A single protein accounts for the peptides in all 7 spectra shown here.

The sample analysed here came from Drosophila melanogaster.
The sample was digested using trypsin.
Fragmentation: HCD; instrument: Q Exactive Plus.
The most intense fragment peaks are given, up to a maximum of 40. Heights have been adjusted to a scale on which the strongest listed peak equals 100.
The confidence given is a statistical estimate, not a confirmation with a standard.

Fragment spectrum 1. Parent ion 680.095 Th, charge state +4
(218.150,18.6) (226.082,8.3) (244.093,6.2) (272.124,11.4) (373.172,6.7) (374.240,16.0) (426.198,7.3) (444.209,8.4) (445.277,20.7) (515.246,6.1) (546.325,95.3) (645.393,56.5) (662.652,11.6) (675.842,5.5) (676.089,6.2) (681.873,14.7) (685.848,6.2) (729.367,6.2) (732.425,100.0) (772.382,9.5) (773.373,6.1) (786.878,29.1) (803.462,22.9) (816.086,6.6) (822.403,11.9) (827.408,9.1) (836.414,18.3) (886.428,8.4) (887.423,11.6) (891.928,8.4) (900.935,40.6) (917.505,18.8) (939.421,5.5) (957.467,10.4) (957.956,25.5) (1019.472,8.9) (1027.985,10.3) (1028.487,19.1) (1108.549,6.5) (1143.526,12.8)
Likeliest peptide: AAETAAKENAADKVSDVENASVTAGVAK (99%)
Ions assigned:
- 218.15: y2
- 226.08: internal EN-H2O
- 244.09: internal EN
- 272.12: b3
- 373.17: b4
- 374.24: y4
- 426.20: b5-H2O
- 444.21: b5
- 445.28: y5
- 515.25: b6
- 546.33: y6
- 645.39: y7
- 662.65: b20³⁺
- 675.84: p-NH3⁴⁺
- 676.09: p-NH3⁴⁺ isotope
- 685.85: b14²⁺
- 729.37: b15²⁺
- 732.43: y8
- 772.38: b8
- 786.88: b16²⁺
- 803.46: y9
- 816.09: y25³⁺
- 827.41: b17-H2O²⁺
- 836.41: b17²⁺
- 886.43: b9
- 891.93: b18-H2O²⁺
- 900.94: b18²⁺
- 917.51: y10
- 957.47: b10
- 957.96: b19²⁺
- 1027.99: b21-H2O²⁺
- 1028.49: b21-H2O²⁺ isotope
- 1143.53: b12

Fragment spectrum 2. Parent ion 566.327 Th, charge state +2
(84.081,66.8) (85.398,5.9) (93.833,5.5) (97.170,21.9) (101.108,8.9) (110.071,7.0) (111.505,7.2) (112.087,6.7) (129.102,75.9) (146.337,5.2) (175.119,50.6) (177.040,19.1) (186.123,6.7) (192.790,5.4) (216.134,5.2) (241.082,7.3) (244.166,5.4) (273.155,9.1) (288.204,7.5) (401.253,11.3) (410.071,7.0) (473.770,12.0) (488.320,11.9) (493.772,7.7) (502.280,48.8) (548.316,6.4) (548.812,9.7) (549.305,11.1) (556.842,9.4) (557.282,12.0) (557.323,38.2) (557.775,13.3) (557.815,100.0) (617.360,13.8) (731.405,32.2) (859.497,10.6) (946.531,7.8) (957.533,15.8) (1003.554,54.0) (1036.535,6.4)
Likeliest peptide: KGSKNETVLR (99%)
Ions assigned:
- 84.08: immonium K-NH3
- 101.11: a1
- 112.09: immonium R-NH3
- 175.12: y1
- 186.12: b2
- 216.13: internal SK
- 273.16: b3
- 288.20: y2
- 401.25: b4
- 473.77: y8²⁺
- 488.32: y4
- 493.77: y9-NH3²⁺
- 502.28: y9²⁺
- 557.32: p-H2O²⁺
- 557.82: p-NH3²⁺
- 617.36: y5
- 731.41: y6
- 859.50: y7
- 946.53: y8
- 957.53: b9
- 1003.55: y9

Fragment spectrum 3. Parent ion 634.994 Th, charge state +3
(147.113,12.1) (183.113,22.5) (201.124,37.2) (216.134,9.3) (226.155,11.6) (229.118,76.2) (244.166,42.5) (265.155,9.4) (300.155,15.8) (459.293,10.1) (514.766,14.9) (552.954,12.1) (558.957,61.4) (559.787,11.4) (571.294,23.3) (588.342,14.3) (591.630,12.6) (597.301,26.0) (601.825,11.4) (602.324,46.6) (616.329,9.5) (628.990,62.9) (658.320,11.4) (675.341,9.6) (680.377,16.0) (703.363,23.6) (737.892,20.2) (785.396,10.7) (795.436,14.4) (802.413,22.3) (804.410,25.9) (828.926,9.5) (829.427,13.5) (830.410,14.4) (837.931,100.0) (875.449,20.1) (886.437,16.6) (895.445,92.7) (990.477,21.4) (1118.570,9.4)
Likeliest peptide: LDAEDKIKDATDESKPK (99%)
Ions assigned:
- 147.11: y1
- 201.12: a2
- 216.13: internal SK
- 226.16: y2-H2O
- 229.12: b2
- 244.17: y2
- 300.16: b3
- 459.29: y4
- 514.77: b9²⁺
- 558.96: y15³⁺
- 559.79: y10²⁺
- 597.30: y16³⁺
- 616.33: y11²⁺
- 628.99: p-H2O³⁺
- 658.32: b12²⁺
- 680.38: y12²⁺
- 703.36: y6
- 737.89: y13²⁺
- 802.41: y14²⁺
- 804.41: y7
- 828.93: y15-H2O²⁺
- 829.43: y15-H2O²⁺ isotope
- 830.41: b15²⁺
- 837.93: y15²⁺
- 875.45: y8
- 886.44: y16-H2O²⁺
- 895.45: y16²⁺
- 990.48: y9
- 1118.57: y10

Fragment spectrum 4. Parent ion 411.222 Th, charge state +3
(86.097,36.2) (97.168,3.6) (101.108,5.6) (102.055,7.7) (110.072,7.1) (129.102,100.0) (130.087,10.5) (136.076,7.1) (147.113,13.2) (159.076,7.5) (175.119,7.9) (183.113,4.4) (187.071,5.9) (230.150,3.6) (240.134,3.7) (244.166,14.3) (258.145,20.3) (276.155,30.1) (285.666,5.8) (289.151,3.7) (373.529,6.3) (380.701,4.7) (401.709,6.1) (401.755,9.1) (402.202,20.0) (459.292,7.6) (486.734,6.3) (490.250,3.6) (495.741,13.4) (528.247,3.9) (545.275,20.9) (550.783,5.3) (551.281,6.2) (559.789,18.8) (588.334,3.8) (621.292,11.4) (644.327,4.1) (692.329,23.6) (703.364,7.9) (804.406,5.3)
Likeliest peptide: IKDATDESKPK (99%)
Ions assigned:
- 86.10: immonium L/I
- 101.11: immonium K
- 102.06: immonium E
- 129.10: y1-H2O
- 130.09: y1-NH3
- 147.11: y1
- 230.15: y4²⁺
- 244.17: y2
- 285.67: y5-H2O²⁺
- 373.53: y10³⁺
- 459.29: y4
- 486.73: y9-H2O²⁺
- 495.74: y9²⁺
- 550.78: y10-H2O²⁺
- 551.28: y10-NH3²⁺
- 559.79: y10²⁺
- 588.33: y5
- 644.33: b6
- 703.36: y6
- 804.41: y7

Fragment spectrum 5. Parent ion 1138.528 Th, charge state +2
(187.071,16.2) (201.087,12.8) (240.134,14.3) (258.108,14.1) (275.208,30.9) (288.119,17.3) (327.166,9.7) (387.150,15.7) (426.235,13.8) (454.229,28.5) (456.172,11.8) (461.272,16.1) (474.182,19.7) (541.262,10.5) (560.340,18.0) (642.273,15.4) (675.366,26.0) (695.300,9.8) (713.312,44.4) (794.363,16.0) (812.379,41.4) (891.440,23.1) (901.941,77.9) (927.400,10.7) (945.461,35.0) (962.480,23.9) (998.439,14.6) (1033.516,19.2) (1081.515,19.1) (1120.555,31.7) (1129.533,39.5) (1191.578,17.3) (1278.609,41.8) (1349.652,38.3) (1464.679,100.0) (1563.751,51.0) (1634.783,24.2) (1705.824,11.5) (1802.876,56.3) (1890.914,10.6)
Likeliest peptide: DAAESPAAVDASASAATDDVADKK (99%)
Ions assigned:
- 187.07: b2
- 201.09: internal AE
- 240.13: internal PAA
- 258.11: b3
- 275.21: y2
- 288.12: internal AES
- 327.17: internal SPAA
- 387.15: b4
- 454.23: internal PAAVD
- 456.17: b5-H2O
- 461.27: y4
- 474.18: b5
- 560.34: y5
- 642.27: b7
- 675.37: y6
- 695.30: b8-H2O
- 713.31: b8
- 794.36: b9-H2O
- 812.38: b9
- 891.44: y8
- 901.94: y19²⁺
- 927.40: b10
- 945.46: y20²⁺
- 962.48: y9
- 998.44: b11
- 1033.52: y10
- 1120.56: y11
- 1129.53: p-H2O²⁺
- 1191.58: y12
- 1278.61: y13
- 1349.65: y14
- 1464.68: y15
- 1563.75: y16
- 1634.78: y17
- 1705.82: y18
- 1802.88: y19

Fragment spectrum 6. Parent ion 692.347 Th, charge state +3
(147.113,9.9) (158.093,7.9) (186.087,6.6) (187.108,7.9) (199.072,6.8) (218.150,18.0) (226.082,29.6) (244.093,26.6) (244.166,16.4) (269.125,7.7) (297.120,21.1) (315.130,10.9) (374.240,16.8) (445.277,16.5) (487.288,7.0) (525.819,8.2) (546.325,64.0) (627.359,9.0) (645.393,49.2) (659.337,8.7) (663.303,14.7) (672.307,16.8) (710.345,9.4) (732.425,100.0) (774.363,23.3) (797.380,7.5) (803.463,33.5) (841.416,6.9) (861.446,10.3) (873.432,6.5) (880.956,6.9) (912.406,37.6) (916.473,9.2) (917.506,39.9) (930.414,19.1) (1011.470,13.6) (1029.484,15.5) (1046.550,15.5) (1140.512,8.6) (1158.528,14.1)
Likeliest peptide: ENAADKVSDVENASVTAGVAK (99%)
Ions assigned:
- 147.11: y1
- 158.09: internal NA-CO
- 186.09: internal NA
- 187.11: internal VS
- 218.15: y2
- 226.08: b2-H2O
- 244.09: b2
- 297.12: b3-H2O
- 315.13: b3
- 374.24: y4
- 445.28: y5
- 546.33: y6
- 645.39: y7
- 663.30: b13-H2O²⁺
- 672.31: b13²⁺
- 710.35: b7-H2O
- 732.43: y8
- 797.38: b8-H2O
- 803.46: y9
- 880.96: y18²⁺
- 912.41: b9-H2O
- 916.47: y19²⁺
- 917.51: y10
- 930.41: b9
- 1011.47: b10-H2O
- 1029.48: b10
- 1046.55: y11
- 1140.51: b11-H2O
- 1158.53: b11

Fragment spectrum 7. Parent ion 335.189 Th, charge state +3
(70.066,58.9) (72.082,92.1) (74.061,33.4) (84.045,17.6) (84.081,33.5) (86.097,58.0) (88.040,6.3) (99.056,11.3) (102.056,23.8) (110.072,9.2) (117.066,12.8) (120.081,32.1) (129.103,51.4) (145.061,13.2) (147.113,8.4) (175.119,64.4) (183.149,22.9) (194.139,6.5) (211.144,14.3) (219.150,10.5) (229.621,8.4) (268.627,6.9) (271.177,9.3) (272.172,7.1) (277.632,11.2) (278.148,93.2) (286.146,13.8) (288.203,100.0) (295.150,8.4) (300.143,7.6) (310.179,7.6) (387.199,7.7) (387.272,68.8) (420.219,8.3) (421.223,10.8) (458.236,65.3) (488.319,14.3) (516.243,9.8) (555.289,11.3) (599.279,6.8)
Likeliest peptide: GSKNETVLR (99%)
Ions assigned:
- 72.08: immonium V
- 74.06: immonium T
- 84.05: immonium E-H2O
- 84.08: immonium K-NH3
- 86.10: immonium L/I
- 102.06: immonium E
- 117.07: a2
- 145.06: b2
- 175.12: y1
- 194.14: y3²⁺
- 271.18: y2-NH3
- 288.20: y2
- 300.14: b6-H2O²⁺
- 387.20: b4
- 387.27: y3
- 488.32: y4
- 516.24: b5
- 599.28: b6-H2O

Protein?
Protein DEK (Dek, Q8T0D3).

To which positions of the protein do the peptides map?
AAETAAKENAADKVSDVENASVTAGVAK (12-39), ENAADKVSDVENASVTAGVAK (19-39), DAAESPAAVDASASAATDDVADKK (51-74), LDAEDKIKDATDESKPK (150-166), IKDATDESKPK (156-166), KGSKNETVLR (308-317), GSKNETVLR (309-317).

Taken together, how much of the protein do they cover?
79 of 669 amino acid residues (12%).